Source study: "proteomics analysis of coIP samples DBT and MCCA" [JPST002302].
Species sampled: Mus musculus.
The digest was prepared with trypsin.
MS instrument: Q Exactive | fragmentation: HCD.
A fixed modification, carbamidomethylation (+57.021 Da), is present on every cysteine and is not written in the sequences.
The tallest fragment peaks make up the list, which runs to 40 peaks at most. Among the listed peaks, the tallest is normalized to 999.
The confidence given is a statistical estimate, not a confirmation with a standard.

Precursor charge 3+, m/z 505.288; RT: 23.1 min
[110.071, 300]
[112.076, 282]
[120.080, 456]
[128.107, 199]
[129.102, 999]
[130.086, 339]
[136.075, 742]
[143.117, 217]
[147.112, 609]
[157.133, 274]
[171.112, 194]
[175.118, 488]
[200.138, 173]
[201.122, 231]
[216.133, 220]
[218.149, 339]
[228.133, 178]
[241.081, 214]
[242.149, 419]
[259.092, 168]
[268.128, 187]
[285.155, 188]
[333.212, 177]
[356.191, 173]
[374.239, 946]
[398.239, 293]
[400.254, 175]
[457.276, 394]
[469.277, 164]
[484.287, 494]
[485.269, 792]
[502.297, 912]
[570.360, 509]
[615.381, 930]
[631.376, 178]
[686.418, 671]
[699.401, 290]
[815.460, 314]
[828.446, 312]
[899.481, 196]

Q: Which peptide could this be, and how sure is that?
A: SKLAGLEEALQK(fo)AK (probable)

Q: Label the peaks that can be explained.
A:
- 129.10: y1-H2O
- 374.24: y3
- 615.38: y5
- 502.30: y4
- 485.27: y4-NH3
- 686.42: y6
- 147.11: y1
- 570.36: b6
- 484.29: y4-H2O
- 242.15: int. LQ
- 457.28: b5
- 130.09: y1-NH3
- 218.15: y2
- 815.46: y7
- 828.45: b8
- 398.24: int. LQK(fo)
- 699.40: b7
- 201.12: y2-NH3
- 216.13: b2
- 143.12: int. GL-CO
- 241.08: int. EE-H2O
- 899.48: b9
- 171.11: int. GL
- 285.16: int. QK(fo)
- 228.13: int. K(fo)A
- 400.25: b4
- 356.19: int. QK(fo)A
- 200.14: y2-H2O
- 259.09: int. EE
- 469.28: int. ALQK(fo)

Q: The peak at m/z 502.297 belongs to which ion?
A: m/z 502.297 is identified as y4, representing the last 4 residues (QKAK), charge 1+.